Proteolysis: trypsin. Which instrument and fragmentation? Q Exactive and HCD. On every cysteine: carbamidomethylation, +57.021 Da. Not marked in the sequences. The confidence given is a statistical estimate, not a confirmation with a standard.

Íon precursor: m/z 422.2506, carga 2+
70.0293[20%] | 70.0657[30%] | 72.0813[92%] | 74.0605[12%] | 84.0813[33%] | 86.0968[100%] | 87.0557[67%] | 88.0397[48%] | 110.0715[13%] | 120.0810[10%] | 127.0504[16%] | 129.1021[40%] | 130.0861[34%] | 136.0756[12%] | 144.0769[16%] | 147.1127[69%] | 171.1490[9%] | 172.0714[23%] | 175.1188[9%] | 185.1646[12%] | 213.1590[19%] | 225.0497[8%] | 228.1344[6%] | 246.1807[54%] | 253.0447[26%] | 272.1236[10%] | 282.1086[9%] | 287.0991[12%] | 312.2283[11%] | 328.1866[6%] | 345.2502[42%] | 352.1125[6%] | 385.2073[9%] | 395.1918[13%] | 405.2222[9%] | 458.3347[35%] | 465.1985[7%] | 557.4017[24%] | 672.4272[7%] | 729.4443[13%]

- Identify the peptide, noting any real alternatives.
  1) NGDVIVVK, almost certain

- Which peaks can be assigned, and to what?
  72.0813 Imm-V; 84.0813 Imm-K-NH3; 86.0968 Imm-L/I; 87.0557 a1; 88.0397 Imm-D; 129.1021 y1-H2O; 130.0861 y1-NH3; 144.0769 a2; 147.1127 y1; 172.0714 b2; 185.1646 int. VI-CO; 213.1590 int. VI; 246.1807 y2; 272.1236 int. GDV; 287.0991 b3; 312.2283 int. VIV; 328.1866 int. DVI; 345.2502 y3; 385.2073 int. GDVI; 458.3347 y4; 557.4017 y5; 672.4272 y6; 729.4443 y7

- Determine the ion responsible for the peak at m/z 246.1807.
  The ion at m/z 246.1807 is y2, corresponding to the last 2 residues (VK), charge 1+.

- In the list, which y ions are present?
  y1, y2, y3, y4, y5, y6 and y7.